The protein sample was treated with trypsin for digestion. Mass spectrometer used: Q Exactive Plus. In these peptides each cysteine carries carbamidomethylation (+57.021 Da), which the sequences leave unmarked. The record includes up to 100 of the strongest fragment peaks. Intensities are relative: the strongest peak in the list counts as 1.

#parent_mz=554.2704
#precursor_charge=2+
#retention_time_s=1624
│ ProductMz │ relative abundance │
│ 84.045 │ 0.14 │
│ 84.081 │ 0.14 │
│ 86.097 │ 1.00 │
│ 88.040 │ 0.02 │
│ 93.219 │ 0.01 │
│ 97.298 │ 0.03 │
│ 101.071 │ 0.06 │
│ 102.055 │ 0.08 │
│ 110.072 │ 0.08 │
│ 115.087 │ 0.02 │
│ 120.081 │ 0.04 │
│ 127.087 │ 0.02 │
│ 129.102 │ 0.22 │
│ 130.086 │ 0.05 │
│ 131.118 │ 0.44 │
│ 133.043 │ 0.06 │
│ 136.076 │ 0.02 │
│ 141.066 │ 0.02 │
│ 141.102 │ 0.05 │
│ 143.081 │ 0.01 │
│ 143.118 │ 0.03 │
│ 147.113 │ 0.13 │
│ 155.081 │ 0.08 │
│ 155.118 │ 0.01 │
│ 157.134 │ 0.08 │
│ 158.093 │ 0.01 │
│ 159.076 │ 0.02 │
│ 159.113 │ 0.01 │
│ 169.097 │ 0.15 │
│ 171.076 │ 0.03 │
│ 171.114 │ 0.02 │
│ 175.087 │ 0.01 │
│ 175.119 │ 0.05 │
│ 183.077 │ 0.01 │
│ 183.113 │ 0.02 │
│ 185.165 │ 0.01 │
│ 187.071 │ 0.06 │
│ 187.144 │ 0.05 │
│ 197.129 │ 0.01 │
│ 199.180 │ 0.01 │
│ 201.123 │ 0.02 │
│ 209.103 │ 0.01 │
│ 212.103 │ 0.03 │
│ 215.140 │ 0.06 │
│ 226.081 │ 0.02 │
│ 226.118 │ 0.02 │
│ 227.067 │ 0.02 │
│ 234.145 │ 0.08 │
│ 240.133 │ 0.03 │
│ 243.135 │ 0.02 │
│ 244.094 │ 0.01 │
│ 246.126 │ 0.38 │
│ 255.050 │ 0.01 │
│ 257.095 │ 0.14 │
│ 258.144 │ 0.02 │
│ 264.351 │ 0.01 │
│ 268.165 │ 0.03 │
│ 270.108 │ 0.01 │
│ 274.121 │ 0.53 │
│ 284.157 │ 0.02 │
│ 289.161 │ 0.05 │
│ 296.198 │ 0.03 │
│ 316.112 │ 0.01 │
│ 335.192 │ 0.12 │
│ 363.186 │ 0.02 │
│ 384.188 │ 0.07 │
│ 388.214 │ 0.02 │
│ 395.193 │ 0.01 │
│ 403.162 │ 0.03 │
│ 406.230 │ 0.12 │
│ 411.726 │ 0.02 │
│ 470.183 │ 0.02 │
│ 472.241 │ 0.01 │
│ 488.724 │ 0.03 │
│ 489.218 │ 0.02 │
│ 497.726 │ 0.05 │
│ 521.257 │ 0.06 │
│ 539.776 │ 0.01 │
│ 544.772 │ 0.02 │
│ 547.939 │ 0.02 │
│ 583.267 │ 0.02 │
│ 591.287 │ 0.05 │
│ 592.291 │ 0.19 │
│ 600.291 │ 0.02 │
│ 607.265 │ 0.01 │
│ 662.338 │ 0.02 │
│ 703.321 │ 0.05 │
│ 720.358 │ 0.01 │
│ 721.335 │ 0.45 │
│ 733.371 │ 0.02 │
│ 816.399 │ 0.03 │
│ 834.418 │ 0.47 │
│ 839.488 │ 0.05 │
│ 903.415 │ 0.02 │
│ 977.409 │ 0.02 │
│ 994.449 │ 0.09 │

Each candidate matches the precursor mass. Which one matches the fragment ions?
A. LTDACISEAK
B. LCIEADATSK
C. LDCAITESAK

LCIEADATSK, listed as B. Count of matched b and y ions: 4 for A, 11 for B and 3 for C.

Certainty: 99%
Fragment ions:
mz,ion
84.045,immonium E-H2O
84.081,immonium K-NH3
86.097,immonium L/I
88.040,immonium D
102.055,immonium E
129.102,y1-H2O
130.086,y1-NH3
133.043,immonium C(cam)
147.113,y1
159.076,internal AD-CO
187.071,internal AD
215.140,internal IE-CO
234.145,y2
243.135,internal IE
246.126,a2
274.121,b2
316.112,internal EAD
335.192,y3
403.162,internal CIE
406.230,y4
488.724,y9-H2O²⁺
489.218,y9-NH3²⁺
497.726,y9²⁺
521.257,y5
592.291,y6
703.321,y7-H2O
721.335,y7
834.418,y8
994.449,y9